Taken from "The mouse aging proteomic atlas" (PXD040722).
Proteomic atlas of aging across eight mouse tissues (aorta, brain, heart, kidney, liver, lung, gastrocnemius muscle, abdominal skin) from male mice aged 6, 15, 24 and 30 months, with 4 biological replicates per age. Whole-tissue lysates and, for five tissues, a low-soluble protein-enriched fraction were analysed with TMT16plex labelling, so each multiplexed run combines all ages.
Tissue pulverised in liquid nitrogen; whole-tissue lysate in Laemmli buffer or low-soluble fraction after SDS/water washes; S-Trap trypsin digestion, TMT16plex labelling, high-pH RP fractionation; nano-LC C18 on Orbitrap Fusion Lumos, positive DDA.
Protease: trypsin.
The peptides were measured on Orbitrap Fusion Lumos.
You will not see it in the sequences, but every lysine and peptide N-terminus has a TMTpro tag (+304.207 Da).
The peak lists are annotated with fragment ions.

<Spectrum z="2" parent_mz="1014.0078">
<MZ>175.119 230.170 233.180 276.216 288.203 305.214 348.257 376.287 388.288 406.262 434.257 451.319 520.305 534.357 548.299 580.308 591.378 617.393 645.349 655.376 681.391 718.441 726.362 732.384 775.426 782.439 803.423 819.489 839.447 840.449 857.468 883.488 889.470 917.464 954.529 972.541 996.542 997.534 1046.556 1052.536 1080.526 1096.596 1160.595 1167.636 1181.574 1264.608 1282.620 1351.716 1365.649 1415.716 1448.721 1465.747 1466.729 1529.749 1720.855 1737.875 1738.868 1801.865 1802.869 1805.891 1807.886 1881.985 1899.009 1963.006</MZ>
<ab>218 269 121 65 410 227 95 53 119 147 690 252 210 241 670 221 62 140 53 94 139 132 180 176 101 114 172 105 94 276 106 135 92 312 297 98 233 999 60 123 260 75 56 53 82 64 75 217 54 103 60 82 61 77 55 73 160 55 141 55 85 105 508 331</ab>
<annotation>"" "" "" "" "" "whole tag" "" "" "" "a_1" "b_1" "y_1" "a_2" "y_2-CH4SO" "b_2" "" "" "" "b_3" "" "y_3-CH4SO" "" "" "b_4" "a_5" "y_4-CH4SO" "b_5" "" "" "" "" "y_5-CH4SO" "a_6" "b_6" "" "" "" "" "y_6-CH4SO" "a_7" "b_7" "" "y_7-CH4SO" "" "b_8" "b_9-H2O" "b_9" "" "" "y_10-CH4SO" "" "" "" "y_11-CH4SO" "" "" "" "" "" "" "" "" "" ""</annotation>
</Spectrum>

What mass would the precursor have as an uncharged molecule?
2026.001 Da, where the mass equals 2 times (m/z − 1.00728).

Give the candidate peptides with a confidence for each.
1) ENPSANYTTM[Oxidation]M[Oxidation]K 0.99

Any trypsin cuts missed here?
None.